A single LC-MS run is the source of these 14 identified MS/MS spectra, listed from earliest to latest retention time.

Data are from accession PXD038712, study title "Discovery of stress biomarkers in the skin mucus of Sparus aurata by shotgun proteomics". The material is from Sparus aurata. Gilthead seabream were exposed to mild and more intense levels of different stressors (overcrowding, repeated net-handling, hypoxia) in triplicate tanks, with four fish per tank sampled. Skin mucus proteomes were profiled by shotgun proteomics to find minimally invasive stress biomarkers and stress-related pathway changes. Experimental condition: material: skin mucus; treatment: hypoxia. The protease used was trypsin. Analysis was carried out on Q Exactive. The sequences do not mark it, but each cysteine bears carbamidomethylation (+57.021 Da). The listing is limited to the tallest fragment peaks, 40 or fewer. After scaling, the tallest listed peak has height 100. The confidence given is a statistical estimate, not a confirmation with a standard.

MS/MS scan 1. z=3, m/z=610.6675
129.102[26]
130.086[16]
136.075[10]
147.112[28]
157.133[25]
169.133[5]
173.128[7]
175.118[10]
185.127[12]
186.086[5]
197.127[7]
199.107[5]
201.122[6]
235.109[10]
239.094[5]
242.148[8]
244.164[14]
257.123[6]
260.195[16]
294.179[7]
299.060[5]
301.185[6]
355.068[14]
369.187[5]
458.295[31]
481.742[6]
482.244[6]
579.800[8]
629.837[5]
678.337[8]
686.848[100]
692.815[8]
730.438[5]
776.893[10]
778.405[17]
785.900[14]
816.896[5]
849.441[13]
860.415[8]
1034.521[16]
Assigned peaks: y1 = 147.112 | y2 = 260.195 | y4 = 458.295 | b3 = 369.187 | b8^2 = 481.742 | b10^2 = 579.800 | b12^2 = 686.848 | b14^2 = 785.900 | y1-18 = 129.102 | y1-17 = 130.086 | b12-17^2 = 678.337 | b14-18^2 = 776.893 | internal-PV-28 = 169.133 | internal-PV = 197.127 | internal-PT = 199.107 | b8^2 M+1 = 482.244
Sequences that fit:
1. RPDRPPENPVVDPTIK 90%

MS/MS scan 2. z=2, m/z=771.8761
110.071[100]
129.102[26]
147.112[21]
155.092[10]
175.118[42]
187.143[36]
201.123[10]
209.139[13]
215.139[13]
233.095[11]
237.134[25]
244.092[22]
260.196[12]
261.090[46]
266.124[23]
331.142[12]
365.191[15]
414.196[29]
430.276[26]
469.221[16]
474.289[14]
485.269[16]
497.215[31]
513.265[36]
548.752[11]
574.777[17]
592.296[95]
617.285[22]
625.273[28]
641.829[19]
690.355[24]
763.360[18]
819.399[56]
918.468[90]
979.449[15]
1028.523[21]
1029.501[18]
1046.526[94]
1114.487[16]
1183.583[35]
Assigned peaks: y1 = 175.118 | y4 = 430.276 | y6 = 690.355 | y7 = 819.399 | y8 = 918.468 | y9 = 1046.526 | y10 = 1183.583 | y10^2 = 592.296 | y11^2 = 641.829 | b2 = 261.090 | b4 = 497.215 | b5 = 625.273 | y9-18 = 1028.523 | y9-17 = 1029.501 | a2 = 233.095 | a4 = 469.221 | parent-17^2 = 763.360 | internal-VH-28 = 209.139 | internal-VH = 237.134 | internal-HQ = 266.124 | internal-VHQ = 365.191 | imm H = 110.071
Sequences that fit:
1. MEVHQVEMEGVVR 99%

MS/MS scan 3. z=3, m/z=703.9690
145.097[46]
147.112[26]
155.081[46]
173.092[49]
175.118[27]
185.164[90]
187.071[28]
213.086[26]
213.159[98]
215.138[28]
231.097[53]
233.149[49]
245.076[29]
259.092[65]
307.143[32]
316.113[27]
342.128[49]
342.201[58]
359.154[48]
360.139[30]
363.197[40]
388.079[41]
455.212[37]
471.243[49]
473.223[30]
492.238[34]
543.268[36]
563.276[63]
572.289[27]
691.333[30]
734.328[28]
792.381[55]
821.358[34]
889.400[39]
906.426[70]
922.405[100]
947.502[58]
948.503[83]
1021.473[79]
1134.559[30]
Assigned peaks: y1 = 147.112 | y2 = 307.143 | y4 = 543.268 | y6 = 821.358 | y7 = 922.405 | y8 = 1021.473 | y9 = 1134.559 | b2 = 173.092 | b2-18 = 155.081 | a2 = 145.097 | internal-GEE = 316.113 | internal-EIV = 342.201 | internal-EEIV = 471.243
Sequences that fit:
1. ATEDEDGEEIVTYDHVCK 90%

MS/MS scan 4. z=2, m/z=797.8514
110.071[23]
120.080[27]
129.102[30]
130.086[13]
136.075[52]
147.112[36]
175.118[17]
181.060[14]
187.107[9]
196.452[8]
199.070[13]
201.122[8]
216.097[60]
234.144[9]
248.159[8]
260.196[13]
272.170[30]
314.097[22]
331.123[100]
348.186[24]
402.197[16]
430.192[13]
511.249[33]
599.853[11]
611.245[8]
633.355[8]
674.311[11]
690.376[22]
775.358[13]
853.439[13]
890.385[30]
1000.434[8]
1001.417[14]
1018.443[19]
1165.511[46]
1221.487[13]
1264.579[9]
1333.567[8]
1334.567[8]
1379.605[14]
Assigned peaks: y1 = 147.112 | y2 = 234.144 | y3 = 348.186 | y4 = 511.249 | y5 = 674.311 | y6 = 775.358 | y7 = 890.385 | y8 = 1018.443 | y9 = 1165.511 | y10 = 1264.579 | y11 = 1379.605 | b2 = 216.097 | b3 = 331.123 | b4 = 430.192 | y1-18 = 129.102 | y1-17 = 130.086 | y8-18 = 1000.434 | y8-17 = 1001.417 | b2-17 = 199.070 | b3-17 = 314.097 | a4 = 402.197 | imm F = 120.080 | imm Y = 136.075
Sequences that fit:
1. SQDVFQDTYYNSK 99%

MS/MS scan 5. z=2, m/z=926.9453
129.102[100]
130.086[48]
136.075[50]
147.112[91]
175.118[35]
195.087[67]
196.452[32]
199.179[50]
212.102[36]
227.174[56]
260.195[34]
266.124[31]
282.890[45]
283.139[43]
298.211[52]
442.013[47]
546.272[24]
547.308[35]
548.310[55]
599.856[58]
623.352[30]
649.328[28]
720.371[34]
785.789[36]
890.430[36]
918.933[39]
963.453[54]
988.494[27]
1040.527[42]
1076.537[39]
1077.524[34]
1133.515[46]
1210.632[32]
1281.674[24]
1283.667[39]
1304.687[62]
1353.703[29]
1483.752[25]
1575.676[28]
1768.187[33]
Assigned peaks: y1 = 147.112 | y2 = 260.195 | y5 = 649.328 | y6 = 720.371 | y8 = 963.453 | y9 = 1076.537 | b8 = 890.430 | b10 = 1133.515 | y1-18 = 129.102 | y1-17 = 130.086 | b3-17 = 283.139 | b14-18 = 1575.676 | imm Y = 136.075
Sequences that fit:
1. KGNYENALQDACQTIK 90%

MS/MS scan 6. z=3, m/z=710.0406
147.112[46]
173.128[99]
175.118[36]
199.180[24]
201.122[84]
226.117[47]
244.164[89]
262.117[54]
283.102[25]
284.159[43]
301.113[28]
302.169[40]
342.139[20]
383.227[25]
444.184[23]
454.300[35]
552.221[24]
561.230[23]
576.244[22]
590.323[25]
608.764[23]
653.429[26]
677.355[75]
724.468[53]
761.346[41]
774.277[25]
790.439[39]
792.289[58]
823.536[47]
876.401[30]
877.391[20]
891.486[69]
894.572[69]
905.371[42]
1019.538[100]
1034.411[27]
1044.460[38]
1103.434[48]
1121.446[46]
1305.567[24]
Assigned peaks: y1 = 147.112 | y2 = 244.164 | y4 = 454.300 | y6 = 653.429 | y7 = 724.468 | y8 = 823.536 | y9 = 894.572 | b7 = 792.289 | b8 = 905.371 | b9 = 1034.411 | b10 = 1121.446 | b10^2 = 561.230 | b12 = 1305.567 | b7-18 = 774.277 | b8-18^2 = 444.184 | b10-18 = 1103.434 | b10-18^2 = 552.221 | b11-18^2 = 608.764 | internal-SI-28 = 173.128 | internal-SI = 201.122
Sequences that fit:
1. RGSDECSIESIAVAAKPIPK 99%

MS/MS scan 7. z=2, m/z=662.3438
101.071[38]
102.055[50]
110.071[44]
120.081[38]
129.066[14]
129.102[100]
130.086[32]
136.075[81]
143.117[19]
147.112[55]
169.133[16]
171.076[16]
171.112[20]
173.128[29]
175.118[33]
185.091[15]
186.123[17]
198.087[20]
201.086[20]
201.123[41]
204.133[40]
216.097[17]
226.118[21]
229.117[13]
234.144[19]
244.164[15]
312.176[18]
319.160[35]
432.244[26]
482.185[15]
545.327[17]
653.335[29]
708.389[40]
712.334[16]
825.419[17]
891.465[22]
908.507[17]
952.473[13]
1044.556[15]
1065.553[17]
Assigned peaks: y1 = 147.112 | y2 = 204.133 | y3 = 319.160 | y4 = 432.244 | y5 = 545.327 | y6 = 708.389 | y8 = 908.507 | b2 = 216.097 | y1-18 = 129.102 | y1-17 = 130.086 | y2-18 = 186.123 | b2-18 = 198.087 | a1 = 101.071 | parent-18^2 = 653.335 | internal-TV-28 = 173.128 | internal-AE = 201.086 | internal-TV = 201.123 | internal-LD = 229.117 | imm E = 102.055 | imm Y = 136.075
Sequences that fit:
1. QSAETVYLLDGK 99%

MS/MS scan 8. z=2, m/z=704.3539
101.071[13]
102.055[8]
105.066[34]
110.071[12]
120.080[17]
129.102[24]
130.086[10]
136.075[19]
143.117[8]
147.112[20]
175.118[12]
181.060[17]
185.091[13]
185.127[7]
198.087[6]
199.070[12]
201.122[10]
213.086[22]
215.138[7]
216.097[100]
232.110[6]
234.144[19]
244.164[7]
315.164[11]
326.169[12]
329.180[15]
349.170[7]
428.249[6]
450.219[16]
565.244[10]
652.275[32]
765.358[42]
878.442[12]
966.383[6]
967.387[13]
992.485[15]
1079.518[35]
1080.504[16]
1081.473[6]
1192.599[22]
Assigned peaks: y1 = 147.112 | y2 = 234.144 | y3 = 349.170 | y4 = 450.219 | y5 = 565.244 | y6 = 652.275 | y7 = 765.358 | y8 = 878.442 | y9 = 992.485 | y10 = 1079.518 | y11 = 1192.599 | b2 = 216.097 | b3 = 329.180 | y1-18 = 129.102 | y1-17 = 130.086 | b2-18 = 198.087 | b2-17 = 199.070 | internal-LS = 201.122 | internal-LSN = 315.164 | internal-LSNI = 428.249 | imm Q = 101.071
Sequences that fit:
1. SQLSNILSDTDSK 99%

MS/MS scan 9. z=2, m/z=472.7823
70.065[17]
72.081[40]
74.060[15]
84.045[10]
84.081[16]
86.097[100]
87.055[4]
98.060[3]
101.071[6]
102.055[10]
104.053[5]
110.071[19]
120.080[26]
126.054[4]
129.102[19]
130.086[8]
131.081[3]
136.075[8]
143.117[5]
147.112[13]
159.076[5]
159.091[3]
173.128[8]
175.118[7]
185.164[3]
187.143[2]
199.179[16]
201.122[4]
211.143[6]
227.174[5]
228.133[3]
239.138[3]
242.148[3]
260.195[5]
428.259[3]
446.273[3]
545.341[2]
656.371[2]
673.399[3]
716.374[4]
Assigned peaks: y1 = 147.112 | y2 = 260.195 | y3 = 446.273 | y4 = 545.341 | y5 = 673.399 | b2 = 159.076 | y1-18 = 129.102 | y1-17 = 130.086 | y5-17 = 656.371 | a1 = 74.060 | a2 = 131.081 | internal-QV = 228.133 | internal-IQ = 242.148 | imm V = 72.081 | imm Q-17 = 84.045 | imm K-17 = 84.081 | imm L/I = 86.097 | imm Q = 101.071 | imm W = 159.091
Sequences that fit:
1. TGIQVWLK 99%

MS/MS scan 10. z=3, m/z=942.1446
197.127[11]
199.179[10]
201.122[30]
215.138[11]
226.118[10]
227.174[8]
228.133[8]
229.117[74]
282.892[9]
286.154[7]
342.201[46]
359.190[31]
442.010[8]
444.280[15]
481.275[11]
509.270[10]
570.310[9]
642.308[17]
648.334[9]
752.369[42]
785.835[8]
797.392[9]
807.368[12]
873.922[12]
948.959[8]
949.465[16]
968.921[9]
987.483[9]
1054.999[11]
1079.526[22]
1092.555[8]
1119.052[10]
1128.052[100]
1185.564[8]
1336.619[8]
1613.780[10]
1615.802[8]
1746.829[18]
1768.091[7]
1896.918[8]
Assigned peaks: y3 = 359.190 | y6 = 642.308 | y16 = 1746.829 | y16^2 = 873.922 | y19^2 = 987.483 | y21^2 = 1079.526 | y22^2 = 1128.052 | y23^2 = 1185.564 | b2 = 229.117 | b3 = 342.201 | b5 = 570.310 | y22-18^2 = 1119.052 | a2 = 201.122 | internal-VP = 197.127 | internal-IL-28 = 199.179 | internal-IL = 227.174 | internal-GAV = 228.133 | internal-PPSGAV = 509.270
Sequences that fit:
1. VEILDPPSGAVPGDRVTFQGFPGEPDK 90%

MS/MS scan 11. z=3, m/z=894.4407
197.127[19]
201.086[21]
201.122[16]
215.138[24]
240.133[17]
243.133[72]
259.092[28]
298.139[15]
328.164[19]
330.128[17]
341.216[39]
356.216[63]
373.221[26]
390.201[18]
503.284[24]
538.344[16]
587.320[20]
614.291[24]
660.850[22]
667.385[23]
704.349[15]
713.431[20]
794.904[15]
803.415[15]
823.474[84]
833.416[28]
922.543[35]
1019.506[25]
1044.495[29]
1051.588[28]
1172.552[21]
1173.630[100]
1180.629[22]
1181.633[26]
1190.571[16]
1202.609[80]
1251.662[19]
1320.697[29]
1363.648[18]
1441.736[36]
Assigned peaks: y4 = 538.344 | y5 = 667.385 | y7 = 823.474 | y8 = 922.543 | y9 = 1051.588 | y10 = 1180.629 | y11 = 1251.662 | b5 = 614.291 | b9 = 1044.495 | b11 = 1172.552 | internal-AEE = 330.128 | y10 M+1 = 1181.633
Sequences that fit:
1. TFEHVTSEIGAEEAEEVGVEHLLR 90%

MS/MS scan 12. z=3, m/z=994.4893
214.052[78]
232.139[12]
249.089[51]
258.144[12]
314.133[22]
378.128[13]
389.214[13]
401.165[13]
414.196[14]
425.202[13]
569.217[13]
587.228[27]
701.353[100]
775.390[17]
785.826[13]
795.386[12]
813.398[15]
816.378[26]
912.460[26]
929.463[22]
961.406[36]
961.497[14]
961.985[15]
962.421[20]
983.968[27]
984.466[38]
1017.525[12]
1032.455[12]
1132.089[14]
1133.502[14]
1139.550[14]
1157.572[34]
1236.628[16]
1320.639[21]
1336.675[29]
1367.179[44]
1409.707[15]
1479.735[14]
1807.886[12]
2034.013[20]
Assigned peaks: y3 = 389.214 | y6 = 701.353 | y7 = 816.378 | y8 = 929.463 | y11 = 1236.628 | y14 = 1479.735 | y17 = 1807.886 | y19^2 = 1017.525 | y26^2 = 1367.179 | b2 = 249.089 | y2-17 = 258.144 | y12-17 = 1320.639 | internal-PTD = 314.133 | internal-PTDS = 401.165 | internal-PTDSAD = 587.228
Sequences that fit:
1. TM[+15.9949]PTDSADLLLEAQAATGHIIDPTNNQK 90%

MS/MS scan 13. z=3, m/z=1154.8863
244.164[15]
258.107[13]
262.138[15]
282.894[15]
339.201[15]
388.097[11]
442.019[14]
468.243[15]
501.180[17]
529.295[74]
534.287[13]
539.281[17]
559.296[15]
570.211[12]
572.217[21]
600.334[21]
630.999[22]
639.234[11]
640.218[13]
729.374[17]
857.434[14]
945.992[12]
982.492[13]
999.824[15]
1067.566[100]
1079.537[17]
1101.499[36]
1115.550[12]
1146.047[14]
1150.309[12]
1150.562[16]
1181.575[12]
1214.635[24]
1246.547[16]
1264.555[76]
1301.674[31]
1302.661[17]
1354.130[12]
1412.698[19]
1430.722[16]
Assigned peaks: y2 = 262.138 | y5 = 529.295 | y6 = 600.334 | y7 = 729.374 | y8 = 857.434 | y10 = 1067.566 | y10^2 = 534.287 | y11 = 1214.635 | y12 = 1301.674 | b10 = 1101.499 | b11 = 1264.555 | y13-17 = 1412.698 | b11-18 = 1246.547 | internal-QE = 258.107 | internal-PIQ = 339.201 | internal-PIQE = 468.243 | internal-PIQEA = 539.281 | internal-PEDNN = 570.211
Sequences that fit:
1. EGDLAMISHFYPEDNNSLQSFPIQEAPAVDK 90%

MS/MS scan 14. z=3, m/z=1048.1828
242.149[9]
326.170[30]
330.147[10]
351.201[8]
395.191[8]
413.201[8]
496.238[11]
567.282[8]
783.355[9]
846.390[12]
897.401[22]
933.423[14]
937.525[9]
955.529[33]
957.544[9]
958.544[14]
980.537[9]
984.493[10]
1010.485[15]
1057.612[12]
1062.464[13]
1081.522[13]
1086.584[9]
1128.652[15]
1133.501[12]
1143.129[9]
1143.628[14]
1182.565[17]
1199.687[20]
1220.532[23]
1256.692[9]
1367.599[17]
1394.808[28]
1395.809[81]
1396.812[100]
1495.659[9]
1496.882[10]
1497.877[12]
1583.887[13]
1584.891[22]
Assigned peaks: y6^2 = 395.191 | y7 = 846.390 | y8 = 933.423 | y9 = 1062.464 | y10 = 1133.501 | y11 = 1220.532 | y12 = 1367.599 | y13 = 1495.659 | y27^3 = 1010.485 | b2 = 242.149
Sequences that fit:
1. LQNPGHALEAGWFLLQFSAESGDEELQR 90%